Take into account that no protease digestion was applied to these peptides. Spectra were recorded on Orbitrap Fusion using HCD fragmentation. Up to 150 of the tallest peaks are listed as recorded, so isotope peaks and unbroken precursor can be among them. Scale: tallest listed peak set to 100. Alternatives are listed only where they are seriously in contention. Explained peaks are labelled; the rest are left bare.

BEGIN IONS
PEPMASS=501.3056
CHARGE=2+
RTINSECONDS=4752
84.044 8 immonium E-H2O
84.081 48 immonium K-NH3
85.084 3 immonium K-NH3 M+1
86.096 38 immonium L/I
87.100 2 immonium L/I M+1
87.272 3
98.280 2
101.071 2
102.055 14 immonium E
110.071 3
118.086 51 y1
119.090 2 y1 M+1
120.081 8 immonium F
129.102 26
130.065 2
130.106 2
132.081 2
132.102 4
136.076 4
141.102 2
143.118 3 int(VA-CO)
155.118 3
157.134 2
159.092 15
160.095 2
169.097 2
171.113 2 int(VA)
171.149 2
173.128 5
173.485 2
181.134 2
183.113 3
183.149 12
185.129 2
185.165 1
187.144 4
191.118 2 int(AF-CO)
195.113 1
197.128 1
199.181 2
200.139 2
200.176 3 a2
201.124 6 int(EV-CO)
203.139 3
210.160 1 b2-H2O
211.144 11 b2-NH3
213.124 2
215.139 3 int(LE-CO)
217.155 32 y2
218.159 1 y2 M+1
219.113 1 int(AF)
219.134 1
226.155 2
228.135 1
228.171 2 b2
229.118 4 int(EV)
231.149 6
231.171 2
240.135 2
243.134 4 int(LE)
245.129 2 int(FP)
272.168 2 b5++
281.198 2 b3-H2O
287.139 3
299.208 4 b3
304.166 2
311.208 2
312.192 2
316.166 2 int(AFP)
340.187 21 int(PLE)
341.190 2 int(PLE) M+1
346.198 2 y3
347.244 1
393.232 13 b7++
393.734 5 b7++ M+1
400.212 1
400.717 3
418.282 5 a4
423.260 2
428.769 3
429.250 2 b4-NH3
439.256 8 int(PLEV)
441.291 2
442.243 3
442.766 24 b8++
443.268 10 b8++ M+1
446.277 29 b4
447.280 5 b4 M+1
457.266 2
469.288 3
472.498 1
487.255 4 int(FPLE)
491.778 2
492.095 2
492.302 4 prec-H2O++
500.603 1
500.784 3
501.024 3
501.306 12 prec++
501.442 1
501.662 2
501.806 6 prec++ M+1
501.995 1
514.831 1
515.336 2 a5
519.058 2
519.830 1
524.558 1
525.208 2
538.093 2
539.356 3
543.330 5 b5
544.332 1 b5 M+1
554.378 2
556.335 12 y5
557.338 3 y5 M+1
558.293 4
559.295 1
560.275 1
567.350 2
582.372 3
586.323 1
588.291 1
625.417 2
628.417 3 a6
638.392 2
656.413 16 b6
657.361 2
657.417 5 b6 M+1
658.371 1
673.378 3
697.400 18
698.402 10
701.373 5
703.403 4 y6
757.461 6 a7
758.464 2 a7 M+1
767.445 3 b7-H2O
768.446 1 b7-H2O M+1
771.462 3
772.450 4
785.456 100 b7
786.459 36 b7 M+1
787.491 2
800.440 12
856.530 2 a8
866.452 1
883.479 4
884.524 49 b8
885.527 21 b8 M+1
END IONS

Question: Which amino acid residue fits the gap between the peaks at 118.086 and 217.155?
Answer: The step is 99.069; valine (V) has residue mass 99.068 and matches it.

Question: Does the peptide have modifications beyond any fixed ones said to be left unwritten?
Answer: Negative.

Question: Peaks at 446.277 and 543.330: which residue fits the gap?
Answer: Gap of 97.053 observed, consistent with residue mass 97.053 for proline (P).

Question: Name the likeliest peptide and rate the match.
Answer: {"KVAFPLEVV": 0.99}

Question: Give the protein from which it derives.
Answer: Interleukin-1 receptor accessory protein (IL1RAP, Q9NPH3), residues 124 to 132.